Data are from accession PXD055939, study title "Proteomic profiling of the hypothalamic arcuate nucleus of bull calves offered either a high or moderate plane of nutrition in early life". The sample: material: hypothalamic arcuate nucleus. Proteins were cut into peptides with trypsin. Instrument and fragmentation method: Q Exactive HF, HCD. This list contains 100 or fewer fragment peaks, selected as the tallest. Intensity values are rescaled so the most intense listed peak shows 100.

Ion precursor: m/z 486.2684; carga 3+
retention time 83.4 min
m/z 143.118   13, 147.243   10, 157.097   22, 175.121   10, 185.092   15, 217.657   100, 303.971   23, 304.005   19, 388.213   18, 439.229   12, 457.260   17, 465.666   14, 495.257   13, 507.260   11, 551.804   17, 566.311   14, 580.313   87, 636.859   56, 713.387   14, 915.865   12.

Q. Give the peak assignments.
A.
a(2)	157.097
y(1)	175.121
b(2)	185.092
y(6) 2+	388.213
y(12) 3+	457.260
y(8) 2+	495.257
y(9) 2+	551.804
y(10) 2+	580.313
y(11) 2+	636.859

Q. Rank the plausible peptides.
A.
* SPLGLVDEAFRPR	0.99